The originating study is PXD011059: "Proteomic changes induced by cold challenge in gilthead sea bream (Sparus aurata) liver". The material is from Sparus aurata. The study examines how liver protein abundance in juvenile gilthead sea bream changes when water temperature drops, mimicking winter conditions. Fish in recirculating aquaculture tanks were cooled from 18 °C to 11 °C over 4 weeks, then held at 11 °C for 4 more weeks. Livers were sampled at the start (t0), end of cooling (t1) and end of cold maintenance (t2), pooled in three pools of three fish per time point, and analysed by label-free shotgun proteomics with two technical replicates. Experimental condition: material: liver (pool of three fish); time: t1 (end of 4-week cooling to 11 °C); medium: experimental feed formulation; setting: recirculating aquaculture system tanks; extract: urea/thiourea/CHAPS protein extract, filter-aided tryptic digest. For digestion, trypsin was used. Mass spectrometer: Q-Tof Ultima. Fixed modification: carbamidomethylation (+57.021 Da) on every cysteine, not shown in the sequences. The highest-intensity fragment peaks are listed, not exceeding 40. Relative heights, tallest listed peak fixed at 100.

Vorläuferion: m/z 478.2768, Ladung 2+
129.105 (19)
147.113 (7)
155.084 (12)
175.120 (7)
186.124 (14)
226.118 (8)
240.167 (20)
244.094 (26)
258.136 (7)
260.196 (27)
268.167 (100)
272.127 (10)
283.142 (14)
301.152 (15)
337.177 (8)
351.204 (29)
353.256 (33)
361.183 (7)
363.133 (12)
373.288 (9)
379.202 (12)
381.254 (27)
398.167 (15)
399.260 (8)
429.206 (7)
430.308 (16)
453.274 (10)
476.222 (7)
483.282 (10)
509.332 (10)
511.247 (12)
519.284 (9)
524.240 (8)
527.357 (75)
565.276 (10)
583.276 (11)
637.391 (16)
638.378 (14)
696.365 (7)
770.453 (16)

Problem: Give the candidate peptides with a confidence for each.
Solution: GKDQPGLLK - 99%

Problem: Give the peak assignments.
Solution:
PGL internal	268.167
y5	527.357
y2	260.196
PGLL internal	381.254
y1-H2O	129.105
y7	770.453
y4	430.308
b3	301.152
DQPG internal	398.167
b2	186.124
y6-NH3	638.378
b3-H2O	283.142
b6	583.276
b6-H2O	565.276
y3	373.288
b4	429.206
y1	147.113
b7	696.365

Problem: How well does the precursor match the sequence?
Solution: The calculated m/z comes out at 478.2822, for an error of -11.3 ppm.

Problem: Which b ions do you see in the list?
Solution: b2, b3, b4, b6 and b7.

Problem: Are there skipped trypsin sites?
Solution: 1, on the C-terminal side of K2.